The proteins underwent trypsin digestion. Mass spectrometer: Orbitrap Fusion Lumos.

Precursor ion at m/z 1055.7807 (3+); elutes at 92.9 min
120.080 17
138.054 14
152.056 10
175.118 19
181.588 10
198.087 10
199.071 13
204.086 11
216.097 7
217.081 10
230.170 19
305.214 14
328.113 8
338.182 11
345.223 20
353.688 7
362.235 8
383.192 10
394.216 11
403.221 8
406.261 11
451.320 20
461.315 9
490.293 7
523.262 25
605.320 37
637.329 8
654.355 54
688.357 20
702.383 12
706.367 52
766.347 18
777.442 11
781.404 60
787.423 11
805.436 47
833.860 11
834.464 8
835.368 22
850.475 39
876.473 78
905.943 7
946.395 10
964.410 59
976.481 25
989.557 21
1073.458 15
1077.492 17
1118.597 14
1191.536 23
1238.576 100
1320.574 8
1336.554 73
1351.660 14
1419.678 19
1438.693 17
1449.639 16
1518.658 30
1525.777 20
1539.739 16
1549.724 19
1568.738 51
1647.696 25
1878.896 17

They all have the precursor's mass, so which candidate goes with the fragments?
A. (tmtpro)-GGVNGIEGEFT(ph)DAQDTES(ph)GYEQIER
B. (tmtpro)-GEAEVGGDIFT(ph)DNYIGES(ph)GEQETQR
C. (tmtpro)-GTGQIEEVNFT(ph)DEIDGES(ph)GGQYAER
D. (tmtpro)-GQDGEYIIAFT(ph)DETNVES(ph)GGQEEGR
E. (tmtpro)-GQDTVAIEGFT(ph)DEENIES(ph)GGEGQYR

E, (tmtpro)-GQDTVAIEGFT(ph)DEENIES(ph)GGEGQYR.

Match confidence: 99%
What each peak is:
- 876.473: b6
- 964.410: y9-H3PO4
- 706.367: b4
- 805.436: b5
- 605.320: b3
- 523.262: y4
- 1191.536: y11-H3PO4
- 835.368: y8-H3PO4
- 989.557: b7
- 688.357: b4-H2O
- 175.118: y1
- 766.347: y7
- 120.080: Imm-F
- 1077.492: y10-H3PO4
- 305.214: tag ion
- 1118.597: b8
- 777.442: a5
- 787.423: b5-H2O
- 338.182: y2
- 362.235: b1
- 1320.574: y12-H3PO4
- 490.293: b2